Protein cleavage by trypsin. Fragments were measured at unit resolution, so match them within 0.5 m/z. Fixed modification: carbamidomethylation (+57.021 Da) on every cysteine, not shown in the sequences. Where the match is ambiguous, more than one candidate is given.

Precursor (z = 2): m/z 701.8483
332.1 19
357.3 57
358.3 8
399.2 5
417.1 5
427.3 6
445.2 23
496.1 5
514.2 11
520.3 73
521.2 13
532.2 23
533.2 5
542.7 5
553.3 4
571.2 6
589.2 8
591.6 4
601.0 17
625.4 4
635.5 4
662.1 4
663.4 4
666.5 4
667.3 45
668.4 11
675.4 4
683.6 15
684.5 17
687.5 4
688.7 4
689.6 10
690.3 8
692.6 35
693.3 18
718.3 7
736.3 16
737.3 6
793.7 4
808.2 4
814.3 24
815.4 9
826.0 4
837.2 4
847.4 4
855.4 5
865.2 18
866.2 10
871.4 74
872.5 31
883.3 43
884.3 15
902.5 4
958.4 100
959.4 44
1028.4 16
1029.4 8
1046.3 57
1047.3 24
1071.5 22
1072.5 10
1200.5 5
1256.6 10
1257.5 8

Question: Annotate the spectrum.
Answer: [(332.1, "b3"), (357.3, "y3"), (358.3, "y3 iso1"), (417.1, "a4"), (445.2, "b4"), (514.2, "b5-H2O"), (520.3, "y4"), (521.2, "y4 iso1"), (532.2, "b5"), (533.2, "b5 iso1"), (571.2, "b6-H2O"), (589.2, "b6"), (601.0, "y10++"), (667.3, "y5"), (668.4, "y5 iso1"), (692.6, "precursor-H2O++"), (718.3, "b7-H2O"), (736.3, "b7"), (737.3, "b7 iso1"), (814.3, "y6"), (815.4, "y6 iso1"), (855.4, "a8"), (865.2, "b8-H2O"), (866.2, "b8-H2O iso1"), (871.4, "y7"), (872.5, "y7 iso1"), (883.3, "b8"), (884.3, "b8 iso1"), (958.4, "y8"), (959.4, "y8 iso1"), (1028.4, "b9-H2O"), (1046.3, "b9"), (1047.3, "b9 iso1"), (1071.5, "y9"), (1072.5, "y9 iso1"), (1200.5, "y10"), (1256.6, "b11"), (1257.5, "b11 iso1")]

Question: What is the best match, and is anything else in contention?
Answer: SDELSGFFYPLK 99%

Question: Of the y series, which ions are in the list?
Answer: y3, y4, y5, y6, y7, y8, y9 and y10.